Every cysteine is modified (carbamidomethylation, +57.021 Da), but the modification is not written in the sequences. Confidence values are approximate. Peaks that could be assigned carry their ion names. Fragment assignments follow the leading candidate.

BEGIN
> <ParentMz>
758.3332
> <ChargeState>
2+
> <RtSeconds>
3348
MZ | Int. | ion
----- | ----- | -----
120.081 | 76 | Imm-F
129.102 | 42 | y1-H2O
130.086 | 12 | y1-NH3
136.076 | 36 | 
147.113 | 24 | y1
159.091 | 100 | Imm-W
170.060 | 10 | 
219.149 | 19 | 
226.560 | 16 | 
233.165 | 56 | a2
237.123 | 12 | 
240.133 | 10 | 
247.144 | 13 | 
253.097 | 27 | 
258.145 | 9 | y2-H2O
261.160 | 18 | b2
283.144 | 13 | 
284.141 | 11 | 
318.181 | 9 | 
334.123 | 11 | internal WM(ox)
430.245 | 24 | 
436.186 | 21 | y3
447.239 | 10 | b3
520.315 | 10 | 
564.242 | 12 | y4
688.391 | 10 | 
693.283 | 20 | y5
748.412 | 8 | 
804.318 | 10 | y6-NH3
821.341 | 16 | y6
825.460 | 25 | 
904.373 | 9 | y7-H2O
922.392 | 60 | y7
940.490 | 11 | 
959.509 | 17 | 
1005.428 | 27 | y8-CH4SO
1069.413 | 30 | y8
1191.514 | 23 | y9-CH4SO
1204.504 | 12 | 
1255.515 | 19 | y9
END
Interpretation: FLWM(ox)TQEQCEK
Assignment confidence: 99%
Modified residues: oxidation on M4
Calculated monoisotopic mass: 1514.6534 Da
Mass error: -1.0 ppm
Intensity explained: 67%
Bonds covered: 8 of 10
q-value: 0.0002
From protein: Nucleoside diphosphate kinase (ndk, H9UCK0)
Organism: Fervidobacterium pennivorans
Precursor neutral mass: 1514.652 Da
Order not shown by the fragments: F1-L2, C9-E10

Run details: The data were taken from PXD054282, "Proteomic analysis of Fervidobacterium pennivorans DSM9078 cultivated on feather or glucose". The biological material was derived from Fervidobacterium pennivorans DSM 9078. Experimental condition: strain: DSM 9078; genome: CP003260. The enzyme used for digestion was trypsin. Tandem mass spectra were obtained on Orbitrap Exploris 480.